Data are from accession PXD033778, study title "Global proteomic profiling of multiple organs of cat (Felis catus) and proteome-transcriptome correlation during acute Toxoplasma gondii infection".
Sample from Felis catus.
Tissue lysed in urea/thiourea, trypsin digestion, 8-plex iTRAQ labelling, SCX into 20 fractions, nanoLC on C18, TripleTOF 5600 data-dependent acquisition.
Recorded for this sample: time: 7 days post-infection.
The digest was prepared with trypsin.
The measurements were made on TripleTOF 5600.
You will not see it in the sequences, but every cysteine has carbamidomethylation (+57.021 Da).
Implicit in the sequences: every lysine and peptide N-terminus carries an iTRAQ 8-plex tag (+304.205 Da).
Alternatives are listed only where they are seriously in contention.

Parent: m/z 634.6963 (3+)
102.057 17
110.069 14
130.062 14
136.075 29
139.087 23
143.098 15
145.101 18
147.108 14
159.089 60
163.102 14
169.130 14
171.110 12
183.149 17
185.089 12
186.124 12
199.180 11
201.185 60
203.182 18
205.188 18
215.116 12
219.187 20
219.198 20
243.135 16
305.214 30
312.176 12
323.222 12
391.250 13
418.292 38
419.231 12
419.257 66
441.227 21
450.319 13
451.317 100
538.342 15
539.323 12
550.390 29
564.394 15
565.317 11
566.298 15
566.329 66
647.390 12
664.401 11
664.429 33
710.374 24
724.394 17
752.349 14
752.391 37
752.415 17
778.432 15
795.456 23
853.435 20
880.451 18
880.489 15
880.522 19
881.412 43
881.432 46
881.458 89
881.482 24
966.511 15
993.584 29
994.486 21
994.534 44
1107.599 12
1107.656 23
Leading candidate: NFWELLMNVK (high, 99%)
Precursor mass error: -1.2 ppm
Matched intensity: 40%
Bond coverage: 9 of 9
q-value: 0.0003
Protein: Integral membrane protein 2C (ITM2C, A0ABI7ZMB8)
Residues: 180-189
Precursor neutral mass: 1901.067 Da
Matched peaks:
451.317	y1
550.390	y2
664.429	y3
795.456	y4
419.257	b1
566.329	b2
752.415	b3
881.458	b4
994.534	b5
1107.599	b6
778.432	y4-NH3
724.394	a3
102.057	immonium E
159.089	immonium W
305.214	tag ion